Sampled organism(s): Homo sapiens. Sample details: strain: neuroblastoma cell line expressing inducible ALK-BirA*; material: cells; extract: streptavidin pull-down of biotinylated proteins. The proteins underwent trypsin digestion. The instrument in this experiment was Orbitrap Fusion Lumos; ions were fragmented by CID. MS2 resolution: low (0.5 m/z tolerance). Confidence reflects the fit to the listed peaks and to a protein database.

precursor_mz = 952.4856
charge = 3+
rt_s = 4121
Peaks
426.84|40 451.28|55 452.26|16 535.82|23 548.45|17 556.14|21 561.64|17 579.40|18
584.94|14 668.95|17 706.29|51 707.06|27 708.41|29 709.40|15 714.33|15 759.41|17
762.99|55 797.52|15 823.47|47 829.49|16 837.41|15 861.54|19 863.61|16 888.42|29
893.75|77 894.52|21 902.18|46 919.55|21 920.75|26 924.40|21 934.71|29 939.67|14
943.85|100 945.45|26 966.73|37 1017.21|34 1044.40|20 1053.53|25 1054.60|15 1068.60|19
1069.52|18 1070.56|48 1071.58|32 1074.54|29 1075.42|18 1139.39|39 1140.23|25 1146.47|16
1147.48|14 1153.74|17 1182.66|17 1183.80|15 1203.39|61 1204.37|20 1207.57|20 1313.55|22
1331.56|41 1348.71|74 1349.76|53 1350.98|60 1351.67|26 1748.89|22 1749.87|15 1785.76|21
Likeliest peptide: (tmtpro)-K(tmtpro)DMSPPFIC(mmts)EETDEQK(tmtpro)
Certainty: almost certain
Close rivals: none
Molecular formula: C105[13C]21H202N22[15N]6O39S3 | Precursor mass error: -0.8 ppm | Explained intensity: 51% | Backbone bonds with an ion: 11 of 15 | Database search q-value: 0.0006 | Protein's organism: Homo sapiens
Fragment matches:
y1 +K(tmtpro) 451.28
y2 +Q 579.40
y3 +E 708.41
y4 +D 823.47
y5 +T 924.40
y6 +E 1053.53
y7 +E 1182.66
y8 +C(mmts) 1331.56
y12 1785.76
y12 2+ 893.75
b2 2+ +(tmtpro)-K(tmtpro)D 426.84
b4 +MS 1070.56
b4 2+ 535.82
b7 2+ +PPF 706.29
b8 2+ +I 762.99
b9 2+ +C(mmts) 837.41
b10 2+ +E 902.18
b11 2+ +E 966.73
b12 2+ +T 1017.21
b13 2+ +D 1074.54
b14 2+ +E 1139.39
b15 2+ +Q 1203.39
y8-H2O 1313.55
y1 isotope 452.26
y3 isotope 709.40
y6 isotope 1054.60
b4 isotope 1071.58
y7 isotope 1183.80